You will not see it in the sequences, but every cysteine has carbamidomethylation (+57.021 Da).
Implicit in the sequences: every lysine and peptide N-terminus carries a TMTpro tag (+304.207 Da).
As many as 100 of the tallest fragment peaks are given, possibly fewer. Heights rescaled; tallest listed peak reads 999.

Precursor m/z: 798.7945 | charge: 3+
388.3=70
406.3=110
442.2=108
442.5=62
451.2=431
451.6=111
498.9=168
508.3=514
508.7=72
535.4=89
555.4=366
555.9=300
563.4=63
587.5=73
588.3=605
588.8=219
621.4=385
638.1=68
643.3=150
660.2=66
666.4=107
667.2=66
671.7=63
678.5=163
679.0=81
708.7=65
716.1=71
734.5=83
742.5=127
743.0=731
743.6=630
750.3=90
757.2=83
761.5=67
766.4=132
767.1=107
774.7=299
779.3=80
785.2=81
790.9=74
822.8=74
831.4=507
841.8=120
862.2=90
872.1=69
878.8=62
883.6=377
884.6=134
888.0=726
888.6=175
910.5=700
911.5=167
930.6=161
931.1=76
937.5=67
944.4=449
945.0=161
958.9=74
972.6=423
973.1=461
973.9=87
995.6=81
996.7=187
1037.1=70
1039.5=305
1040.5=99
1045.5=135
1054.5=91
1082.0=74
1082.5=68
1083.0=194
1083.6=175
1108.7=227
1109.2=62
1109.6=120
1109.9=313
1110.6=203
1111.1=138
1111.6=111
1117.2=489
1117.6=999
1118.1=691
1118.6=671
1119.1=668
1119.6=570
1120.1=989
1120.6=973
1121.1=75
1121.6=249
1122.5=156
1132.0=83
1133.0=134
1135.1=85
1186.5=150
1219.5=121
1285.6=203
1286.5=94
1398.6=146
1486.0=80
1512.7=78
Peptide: TEMEN[Deamidated]EFVLIKK
Certainty: confident, 98%
Modifications: deamidation on N5
Precursor error: -3.4 ppm
Share of listed intensity explained: 26%
Observed mass: 2393.362 Da
Marked peaks:
406.3 → b1
442.5 → y2++
451.2 → y1
498.9 → y3++
535.4 → b2
555.4 → y4++
643.3 → b8++
666.4 → b3
678.5 → y6++
743.0 → y7++
883.6 → y2
884.6 → y2 13C
910.5 → b5
911.5 → b5 13C
930.6 → y10++
972.6 → b11++
996.7 → y3
1039.5 → b6
1040.5 → b6 13C
1109.9 → y4
1186.5 → b7
1285.6 → b8
1286.5 → b8 13C
1398.6 → b9

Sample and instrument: Sample source (organism): Homo sapiens. Sample conditions: material: cultured cells; mixed conditions: mesothelioma patient-derived cell lines 7T, 8T, 13T and healthy primary control cells. Digested with trypsin. The spectra come from Orbitrap Fusion Lumos, and fragmentation was by CID. Fragment masses are of low resolution, good to about 0.5 m/z.